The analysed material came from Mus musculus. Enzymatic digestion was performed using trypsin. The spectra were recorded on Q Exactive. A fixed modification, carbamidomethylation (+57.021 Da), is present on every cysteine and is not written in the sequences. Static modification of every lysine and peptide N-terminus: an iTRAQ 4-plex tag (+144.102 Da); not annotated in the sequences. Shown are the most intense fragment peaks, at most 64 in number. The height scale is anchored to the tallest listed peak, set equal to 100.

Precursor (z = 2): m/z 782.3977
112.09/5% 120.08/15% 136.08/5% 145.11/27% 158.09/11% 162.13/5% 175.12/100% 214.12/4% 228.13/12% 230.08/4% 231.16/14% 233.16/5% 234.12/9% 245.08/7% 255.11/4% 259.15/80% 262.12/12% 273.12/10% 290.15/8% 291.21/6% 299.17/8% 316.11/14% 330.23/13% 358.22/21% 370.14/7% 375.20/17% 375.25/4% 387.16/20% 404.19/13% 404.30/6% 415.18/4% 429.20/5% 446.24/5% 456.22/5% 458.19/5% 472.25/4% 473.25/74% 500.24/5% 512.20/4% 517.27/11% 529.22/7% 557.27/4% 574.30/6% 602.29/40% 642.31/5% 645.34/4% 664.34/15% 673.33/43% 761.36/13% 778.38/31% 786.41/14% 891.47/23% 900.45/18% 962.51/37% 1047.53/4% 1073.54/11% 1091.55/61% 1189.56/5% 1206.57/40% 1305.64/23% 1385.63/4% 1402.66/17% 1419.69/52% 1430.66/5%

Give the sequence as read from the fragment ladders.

For the precursor at m/z 782.3977 in charge state 2+, the neutral mass is 1562.781 Da.

y ions, from the C-terminus, starting at water plus a proton (19.018):
y1 175.12: +156.10 = R
y2 290.15: +115.03 = D
y3 404.19: +114.04 = N
y4 517.27: +113.08 = L/I
y5 664.34: +147.07 = F
y6 778.38: +114.04 = N
y7 891.47: +113.09 = L/I
y8 962.51: +71.04 = A
y9 1091.55: +129.04 = E
y10 1206.57: +115.02 = D
y11 1305.64: +99.07 = V
Remaining mass between the last y ion and MH+: 258.15 = N with the terminal +144.10

Stepping through the b ions from the N-terminus, beginning from a proton (1.007):
b1 259.15: +258.14 = N with the terminal +144.10
b2 358.22: +99.07 = V
b3 473.25: +115.03 = D
b4 602.29: +129.04 = E
b5 673.33: +71.04 = A
b6 786.41: +113.08 = L/I
b7 900.45: +114.04 = N
b8 1047.53: +147.08 = F

Record: peptide NVDEAINFINDR, matched; mass 1562.781 Da, calculated. These steps cannot tell L from I.

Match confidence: 99%
Identified fragments:
  175.12 y(1)+
  290.15 y(2)+
  404.19 y(3)+
  517.27 y(4)+
  664.34 y(5)+
  778.38 y(6)+
  891.47 y(7)+
  446.24 y(7)++
  962.51 y(8)+
  1091.55 y(9)+
  1206.57 y(10)+
  1305.64 y(11)+
  259.15 b(1)+
  358.22 b(2)+
  473.25 b(3)+
  602.29 b(4)+
  673.33 b(5)+
  786.41 b(6)+
  900.45 b(7)+
  1047.53 b(8)+
  158.09 y(1)-NH3+
  273.12 y(2)-NH3+
  387.16 y(3)-NH3+
  500.24 y(4)-NH3+
  761.36 y(6)-NH3+
  1073.54 y(9)-H2O+
  1189.56 y(10)-NH3+
  456.22 b(3)-NH3+
  231.16 a(1)+
  330.23 a(2)+
  574.30 a(4)+
  645.34 a(5)+
  228.13 int IN
  230.08 int ND
  234.12 int NF-CO
  245.08 int DE
  262.12 int NF
  299.17 int AIN
  316.11 int DEA
  375.20 int INF
  415.18 int VDEA
  429.20 int DEAI
  112.09 immonium R-NH3
  120.08 immonium F
  145.11 tag ion